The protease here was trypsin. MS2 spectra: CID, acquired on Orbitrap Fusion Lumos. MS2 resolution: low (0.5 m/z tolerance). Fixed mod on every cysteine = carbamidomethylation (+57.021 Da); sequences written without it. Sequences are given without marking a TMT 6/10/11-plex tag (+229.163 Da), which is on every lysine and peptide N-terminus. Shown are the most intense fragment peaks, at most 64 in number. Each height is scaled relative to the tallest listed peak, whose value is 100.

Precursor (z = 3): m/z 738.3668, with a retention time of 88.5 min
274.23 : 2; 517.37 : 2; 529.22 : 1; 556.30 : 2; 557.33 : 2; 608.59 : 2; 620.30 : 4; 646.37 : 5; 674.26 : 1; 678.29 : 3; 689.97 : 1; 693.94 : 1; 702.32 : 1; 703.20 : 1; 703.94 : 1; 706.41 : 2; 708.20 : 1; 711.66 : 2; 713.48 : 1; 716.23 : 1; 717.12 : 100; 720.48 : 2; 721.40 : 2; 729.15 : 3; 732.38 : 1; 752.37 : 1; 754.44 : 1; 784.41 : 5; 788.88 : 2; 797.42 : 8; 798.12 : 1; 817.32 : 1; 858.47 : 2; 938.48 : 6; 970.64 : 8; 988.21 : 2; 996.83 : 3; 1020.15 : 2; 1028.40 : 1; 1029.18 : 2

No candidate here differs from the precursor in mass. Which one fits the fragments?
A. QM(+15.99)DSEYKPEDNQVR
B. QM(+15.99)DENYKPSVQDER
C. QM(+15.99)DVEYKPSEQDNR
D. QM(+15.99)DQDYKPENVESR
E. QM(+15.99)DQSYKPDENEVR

Answer: E
For the b and y ions, the match counts are 5 for A, 6 for B, 3 for C, 3 for D and 12 for E.

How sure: 99%
Fragment annotation: 274.23 (y(2)) | 608.59 (y(8)(2+)) | 620.30 (b(3)) | 646.37 (y(5)) | 678.29 (b(7)(2+)) | 720.48 (a(4)) | 784.41 (b(9)(2+)) | 797.42 (y(11)(2+)) | 858.47 (y(7)) | 970.64 (b(12)(2+)) | 1020.15 (b(13)(2+))